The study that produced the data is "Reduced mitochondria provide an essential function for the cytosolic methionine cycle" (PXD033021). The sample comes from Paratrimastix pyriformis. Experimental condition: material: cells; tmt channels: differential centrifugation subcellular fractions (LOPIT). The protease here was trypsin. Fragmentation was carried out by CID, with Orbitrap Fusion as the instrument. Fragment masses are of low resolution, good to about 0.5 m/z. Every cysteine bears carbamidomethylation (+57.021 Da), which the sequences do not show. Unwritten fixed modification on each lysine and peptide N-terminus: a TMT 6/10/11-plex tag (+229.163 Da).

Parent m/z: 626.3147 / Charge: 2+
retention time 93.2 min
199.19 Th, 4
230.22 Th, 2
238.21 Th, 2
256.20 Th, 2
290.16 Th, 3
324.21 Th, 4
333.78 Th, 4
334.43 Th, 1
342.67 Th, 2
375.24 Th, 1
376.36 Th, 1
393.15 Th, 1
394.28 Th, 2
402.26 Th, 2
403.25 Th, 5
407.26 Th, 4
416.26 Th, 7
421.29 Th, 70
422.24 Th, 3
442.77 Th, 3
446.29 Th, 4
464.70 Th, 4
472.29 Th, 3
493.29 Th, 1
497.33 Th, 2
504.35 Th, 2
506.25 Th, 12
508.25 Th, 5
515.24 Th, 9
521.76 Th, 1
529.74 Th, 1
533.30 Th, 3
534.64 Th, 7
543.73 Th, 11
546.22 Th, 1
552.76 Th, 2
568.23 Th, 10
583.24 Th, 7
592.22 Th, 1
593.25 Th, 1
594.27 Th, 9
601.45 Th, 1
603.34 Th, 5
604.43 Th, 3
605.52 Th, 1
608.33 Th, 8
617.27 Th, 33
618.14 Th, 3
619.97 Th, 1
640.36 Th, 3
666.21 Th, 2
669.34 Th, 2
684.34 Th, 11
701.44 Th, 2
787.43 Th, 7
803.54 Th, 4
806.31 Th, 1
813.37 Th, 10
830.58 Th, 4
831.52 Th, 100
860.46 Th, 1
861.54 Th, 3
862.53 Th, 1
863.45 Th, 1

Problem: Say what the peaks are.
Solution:
mz,ion
324.21,y(3)
421.29,y(4)
568.23,y(5)
446.29,b(2)
583.24,b(3)
684.34,b(4)
831.52,b(5)
515.24,b(7)++
543.73,b(8)++
403.25,y(4)-H2O
813.37,b(5)-H2O
506.25,b(7)-H2O++
617.27,prec-H2O++
422.24,y(4) iso1

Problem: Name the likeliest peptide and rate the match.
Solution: TDHTFPTGF
Probability correct: 99%
Also possible: nothing close

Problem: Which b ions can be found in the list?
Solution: b2, b3, b4, b5, b7 and b8.

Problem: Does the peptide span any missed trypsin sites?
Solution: No missed cleavages.